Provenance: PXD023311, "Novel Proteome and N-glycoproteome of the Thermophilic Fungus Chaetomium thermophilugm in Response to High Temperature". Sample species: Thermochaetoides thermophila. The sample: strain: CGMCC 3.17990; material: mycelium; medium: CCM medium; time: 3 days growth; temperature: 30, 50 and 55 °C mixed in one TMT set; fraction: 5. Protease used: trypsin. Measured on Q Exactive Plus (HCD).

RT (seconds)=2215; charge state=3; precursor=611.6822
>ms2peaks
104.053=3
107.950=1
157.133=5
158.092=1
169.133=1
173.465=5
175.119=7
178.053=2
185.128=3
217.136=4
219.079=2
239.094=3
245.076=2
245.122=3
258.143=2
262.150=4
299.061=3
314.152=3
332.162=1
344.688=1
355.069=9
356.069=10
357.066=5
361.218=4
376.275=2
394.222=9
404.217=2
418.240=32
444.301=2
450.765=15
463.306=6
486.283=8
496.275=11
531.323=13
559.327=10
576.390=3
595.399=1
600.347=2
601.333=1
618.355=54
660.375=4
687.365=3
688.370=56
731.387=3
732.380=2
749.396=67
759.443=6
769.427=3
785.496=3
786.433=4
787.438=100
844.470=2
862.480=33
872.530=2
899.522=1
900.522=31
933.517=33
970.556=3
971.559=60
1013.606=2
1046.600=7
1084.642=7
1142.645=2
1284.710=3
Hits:
#1 (+229.16)-TLDEVLAIMSLGVSR [confident]
Modified residues: a TMT 6/10/11-plex tag on the N-terminus | Formula: C77[13C]4H142N19[15N]O25S | Monoisotopic mass: 1832.0280 Da | Precursor neutral mass: 1832.025 Da
Peak assignments: 175.119: y1; 262.150: y2; 361.218: y3; 418.240: y4; 531.323: y5; 618.355: y6; 749.396: y7; 862.480: y8; 933.517: y9; 1046.600: y10; 444.301: b2; 559.327: b3; 688.370: b4; 787.438: b5; 900.522: b6; 971.559: b7; 1084.642: b8; 158.092: y1-NH3; 245.122: y2-NH3; 600.347: y6-H2O; 601.333: y6-NH3; 731.387: y7-H2O; 844.470: y8-H2O; 769.427: b5-H2O; 1284.710: b10-H2O; 660.375: a4; 759.443: a5; 872.530: a6; 157.133: LA-CO internal; 185.128: LA internal; 219.079: MS internal; 245.076: DE internal; 258.143: SLG internal; 314.152: IMS-H2O internal; 332.162: IMS internal; 104.053: immonium M